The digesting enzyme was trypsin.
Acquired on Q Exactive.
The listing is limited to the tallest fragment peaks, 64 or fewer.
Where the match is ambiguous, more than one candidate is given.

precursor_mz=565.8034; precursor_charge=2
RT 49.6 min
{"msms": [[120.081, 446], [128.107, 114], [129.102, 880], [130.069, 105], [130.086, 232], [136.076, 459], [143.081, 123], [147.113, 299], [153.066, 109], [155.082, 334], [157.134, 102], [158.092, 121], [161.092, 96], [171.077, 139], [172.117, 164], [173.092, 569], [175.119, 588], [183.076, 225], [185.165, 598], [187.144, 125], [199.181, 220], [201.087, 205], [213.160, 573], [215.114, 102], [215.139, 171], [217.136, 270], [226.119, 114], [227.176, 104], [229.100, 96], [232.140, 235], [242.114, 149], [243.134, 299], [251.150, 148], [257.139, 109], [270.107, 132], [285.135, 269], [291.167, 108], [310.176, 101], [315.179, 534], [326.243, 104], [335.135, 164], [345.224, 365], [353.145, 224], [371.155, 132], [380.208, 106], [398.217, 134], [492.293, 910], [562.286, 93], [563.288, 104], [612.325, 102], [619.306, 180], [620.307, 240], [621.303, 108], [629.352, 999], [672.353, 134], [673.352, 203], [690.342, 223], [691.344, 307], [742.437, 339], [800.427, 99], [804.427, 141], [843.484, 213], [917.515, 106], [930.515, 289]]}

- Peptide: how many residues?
  It has 10 residues.

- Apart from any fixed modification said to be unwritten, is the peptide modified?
  No reportable modification.

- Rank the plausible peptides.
  1) EASTLHFLGR | confident

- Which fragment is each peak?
  120.081 = immonium F, 158.092 = y1-NH3, 173.092 = a2, 175.119 = y1, 183.076 = b2-H2O, 187.144 = internal-TL-CO, 201.087 = b2, 215.114 = y2-NH3, 215.139 = internal-TL, 232.140 = y2, 251.150 = internal-LH, 257.139 = internal-HF-CO, 270.107 = b3-H2O, 285.135 = internal-HF, 315.179 = y5^2, 345.224 = y3, 371.155 = b4-H2O, 398.217 = internal-LHF, 492.293 = y4, 612.325 = y5-NH3, 621.303 = b6-H2O, 629.352 = y5, 742.437 = y6, 843.484 = y7, 930.515 = y8
Looks chimeric with: VILIAGPSSSGK [z=2] - 147.113 = y1, 213.160 = b2, 291.167 = y3, 326.243 = b3, 562.286 = y6, 619.306 = y7, 690.342 = y8